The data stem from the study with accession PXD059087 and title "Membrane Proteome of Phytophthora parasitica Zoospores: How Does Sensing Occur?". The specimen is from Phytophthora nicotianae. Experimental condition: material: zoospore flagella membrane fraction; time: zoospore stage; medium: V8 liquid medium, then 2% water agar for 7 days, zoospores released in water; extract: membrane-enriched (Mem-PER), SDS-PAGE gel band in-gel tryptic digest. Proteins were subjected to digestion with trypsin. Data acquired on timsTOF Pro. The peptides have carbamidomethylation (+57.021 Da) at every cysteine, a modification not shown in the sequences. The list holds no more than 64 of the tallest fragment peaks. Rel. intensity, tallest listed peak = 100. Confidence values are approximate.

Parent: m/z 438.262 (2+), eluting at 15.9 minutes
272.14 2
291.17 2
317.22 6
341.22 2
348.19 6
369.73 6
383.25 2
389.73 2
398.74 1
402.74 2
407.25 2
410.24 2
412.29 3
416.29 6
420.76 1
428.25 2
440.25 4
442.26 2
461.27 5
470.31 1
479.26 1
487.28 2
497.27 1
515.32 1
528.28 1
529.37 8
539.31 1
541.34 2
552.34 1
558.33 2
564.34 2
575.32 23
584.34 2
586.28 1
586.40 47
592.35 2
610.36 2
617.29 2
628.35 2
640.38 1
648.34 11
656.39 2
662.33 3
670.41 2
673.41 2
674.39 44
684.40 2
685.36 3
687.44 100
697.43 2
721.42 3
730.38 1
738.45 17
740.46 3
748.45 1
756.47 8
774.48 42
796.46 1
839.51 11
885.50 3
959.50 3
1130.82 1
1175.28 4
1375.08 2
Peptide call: TSTGLVGLK [99%]
Mods: none
Calculated monoisotopic mass: 874.5124 Da
Intensity explained: 50%
Protein: NADH dehydrogenase 1 alpha subcomplex subunit 5 (AM587_10011165, W2G5D4)
Position in protein: 14-22
Organism: Phytophthora nicotianae
Residues whose order the peaks leave open: G7-K9
Fragment annotation:
mz,ion
687.44,y7
586.40,y6
774.48,y8
756.47,y8-H2O
529.37,y5
416.29,y4
317.22,y3
670.41,y7-NH3